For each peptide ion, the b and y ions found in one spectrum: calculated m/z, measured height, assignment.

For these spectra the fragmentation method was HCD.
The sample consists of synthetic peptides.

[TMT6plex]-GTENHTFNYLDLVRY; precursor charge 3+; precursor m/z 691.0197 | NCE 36
[
182.081[2%] y_1
287.192[2%] b_1
338.182[6%] y_2
384.696[40%] b_5(2+)
388.239[4%] b_2
435.219[29%] b_6(2+)
437.251[4%] y_3
508.754[4%] b_7(2+)
517.282[24%] b_3
550.335[35%] y_4
565.775[13%] b_8(2+)
631.325[100%] b_4
647.307[5%] b_9(2+)
665.362[16%] y_5
761.362[3%] b_11(2+)
768.384[7%] b_5
778.446[17%] y_6
869.431[1%] b_6
941.509[12%] y_7
1055.552[15%] y_8
1202.620[14%] y_9
1303.668[4%] y_10
]

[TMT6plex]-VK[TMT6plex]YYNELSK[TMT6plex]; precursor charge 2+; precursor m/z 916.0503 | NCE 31
[
329.239[57%] b_1
376.276[100%] y_1
463.308[86%] y_2
576.392[70%] y_3
628.358[34%] b_6(2+)
684.900[21%] b_7(2+)
686.497[68%] b_2
705.434[41%] y_4
751.935[80%] y_8(2+)
819.477[42%] y_5
982.541[48%] y_6
1012.623[44%] b_4
1126.666[25%] b_5
1145.604[54%] y_7
1255.709[75%] b_6
1368.793[52%] b_7
1455.825[44%] b_8
1502.862[44%] y_8
]

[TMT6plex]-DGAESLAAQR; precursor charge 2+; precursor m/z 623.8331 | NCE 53
[
175.119[86%] y_1
303.178[9%] y_2
345.197[100%] b_1
374.215[13%] y_3
402.219[20%] b_2
445.252[26%] y_4
473.256[34%] b_3
558.336[3%] y_5
602.298[45%] b_4
645.368[8%] y_6
689.330[45%] b_5
774.410[9%] y_7
802.414[7%] b_6
873.452[3%] b_7
902.469[9%] y_9
]

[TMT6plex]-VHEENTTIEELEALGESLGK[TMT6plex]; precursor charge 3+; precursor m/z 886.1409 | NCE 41
[
233.652[2%] b_2(2+)
298.174[8%] b_3(2+)
329.239[18%] b_1
362.695[13%] b_4(2+)
376.276[48%] y_1
419.716[34%] b_5(2+)
433.297[100%] y_2
466.298[23%] b_2
470.240[24%] b_6(2+)
520.764[23%] b_7(2+)
546.381[27%] y_3
577.306[7%] b_8(2+)
595.340[18%] b_3
633.413[41%] y_4
641.827[30%] b_9(2+)
706.349[23%] b_10(2+)
724.383[19%] b_4
762.456[15%] y_5
762.891[2%] b_11(2+)
819.477[56%] y_6
827.412[2%] b_12(2+)
838.426[22%] b_5
932.561[13%] y_7
939.473[13%] b_6
1003.599[6%] y_8
1040.521[14%] b_7
1132.641[3%] y_9
1153.605[8%] b_8
1282.648[6%] b_9
1411.690[5%] b_10
]

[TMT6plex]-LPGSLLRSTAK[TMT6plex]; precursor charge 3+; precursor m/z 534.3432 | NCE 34
[
343.254[40%] b_1
376.276[9%] y_1
396.250[2%] y_5(2+)
447.313[10%] y_2
452.793[1%] y_6(2+)
483.819[13%] b_7(2+)
497.328[2%] b_3
509.335[1%] y_7(2+)
527.335[2%] b_8(2+)
548.361[8%] y_3
577.858[1%] b_9(2+)
581.361[3%] y_9(2+)
584.361[10%] b_4
613.377[2%] b_10(2+)
629.888[100%] y_10(2+)
635.393[18%] y_4
697.445[13%] b_5
810.529[3%] b_6
1104.694[2%] y_8
]

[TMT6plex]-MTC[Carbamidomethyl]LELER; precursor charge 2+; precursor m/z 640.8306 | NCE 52
[
175.119[100%] y_1
304.162[10%] y_2
361.211[40%] b_1
417.246[15%] y_3
462.258[33%] b_2
546.288[3%] y_4
622.289[39%] b_3
659.372[2%] y_5
735.373[6%] b_4
819.403[1%] y_6
864.416[3%] b_5
]

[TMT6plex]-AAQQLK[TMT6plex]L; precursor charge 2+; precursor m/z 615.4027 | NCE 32
[
301.207[69%] b_1
372.244[47%] b_2
489.360[49%] y_2
500.303[41%] b_3
549.855[100%] b_6(2+)
602.444[41%] y_3
628.362[46%] b_4
730.502[30%] y_4
741.446[31%] b_5
858.561[28%] y_5
929.598[45%] y_6
]

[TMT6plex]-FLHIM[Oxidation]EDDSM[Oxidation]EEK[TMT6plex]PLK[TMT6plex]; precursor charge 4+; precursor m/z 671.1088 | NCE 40
[
293.710[2%] y_3(2+)
314.194[46%] b_3(2+)
370.736[9%] b_4(2+)
376.276[28%] y_1
377.239[40%] b_1
444.254[10%] b_5(2+)
472.339[18%] y_4(2+)
489.360[5%] y_2
490.323[100%] b_2
508.775[2%] b_6(2+)
536.860[11%] y_5(2+)
566.289[3%] b_7(2+)
586.413[56%] y_3
601.381[12%] y_6(2+)
623.802[3%] b_8(2+)
627.382[75%] b_3
667.318[1%] b_9(2+)
674.899[1%] y_7(2+)
718.415[2%] y_8(2+)
740.466[11%] b_4
775.929[2%] y_9(2+)
833.442[2%] y_10(2+)
897.963[1%] y_11(2+)
943.670[2%] y_4
1072.713[1%] y_5
]

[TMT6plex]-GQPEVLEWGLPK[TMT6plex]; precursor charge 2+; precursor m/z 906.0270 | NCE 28
[
287.192[7%] b_1
376.276[10%] y_1
415.250[48%] b_2
473.328[100%] y_2
586.413[5%] y_3
641.346[11%] b_4
643.434[18%] y_4
740.414[19%] b_5
829.513[25%] y_5
853.498[11%] b_6
958.556[12%] y_6
982.541[19%] b_7
1071.640[10%] y_7
1168.620[8%] b_8
1225.641[15%] b_9
1338.725[37%] b_10
1396.804[25%] y_10
]

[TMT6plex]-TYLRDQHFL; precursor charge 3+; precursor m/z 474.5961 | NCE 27
[
132.102[2%] y_1
279.170[17%] y_2
416.229[1%] y_3
439.750[16%] b_5(2+)
494.281[2%] b_2
503.780[18%] b_6(2+)
544.288[1%] y_4
572.309[100%] b_7(2+)
645.843[5%] b_8(2+)
]

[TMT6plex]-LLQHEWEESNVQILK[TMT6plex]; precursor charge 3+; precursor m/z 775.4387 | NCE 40
[
343.254[30%] b_1
361.232[42%] b_4(2+)
376.276[83%] y_1
425.753[94%] b_5(2+)
456.338[35%] b_2
489.360[74%] y_2
518.792[24%] b_6(2+)
583.314[38%] b_7(2+)
584.397[100%] b_3
602.444[38%] y_3
647.835[18%] b_8(2+)
691.351[7%] b_9(2+)
721.456[35%] b_4
730.502[28%] y_4
748.373[9%] b_10(2+)
829.571[9%] y_5
850.498[43%] b_5
943.614[4%] y_6
1030.646[5%] y_7
1036.578[6%] b_6
1159.688[2%] y_8
1165.620[5%] b_7
1294.663[3%] b_8
]

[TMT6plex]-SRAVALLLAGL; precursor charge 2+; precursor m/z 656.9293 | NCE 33
[
132.102[9%] y_1
189.123[17%] y_2
260.160[11%] y_3
357.727[3%] b_5(2+)
373.245[4%] y_4
414.269[14%] b_6(2+)
470.811[56%] b_7(2+)
486.329[1%] y_5
527.353[100%] b_8(2+)
562.871[95%] b_9(2+)
591.382[45%] b_10(2+)
643.409[1%] b_4
714.446[2%] b_5
827.530[7%] b_6
940.614[17%] b_7
1053.698[10%] b_8
1124.735[3%] b_9
1181.757[2%] b_10
]

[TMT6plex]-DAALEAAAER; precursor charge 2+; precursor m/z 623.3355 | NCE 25
[
175.119[100%] y_1
345.197[37%] b_1
416.234[14%] b_2
487.271[23%] b_3
517.273[71%] y_5
600.355[20%] b_4
646.315[15%] y_6
729.398[72%] b_5
759.400[18%] y_7
800.435[25%] b_6
830.437[12%] y_8
871.472[22%] b_7
901.474[38%] y_9
942.509[15%] b_8
1071.552[38%] b_9
]

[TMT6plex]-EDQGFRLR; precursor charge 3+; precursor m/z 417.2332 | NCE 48
[
175.119[100%] y_1
222.656[2%] y_3(2+)
288.203[44%] y_2
296.190[1%] y_4(2+)
324.701[5%] y_5(2+)
359.213[46%] b_1
388.730[11%] y_6(2+)
446.243[2%] y_7(2+)
474.240[67%] b_2
602.298[4%] b_3
648.394[1%] y_5
659.320[4%] b_4
]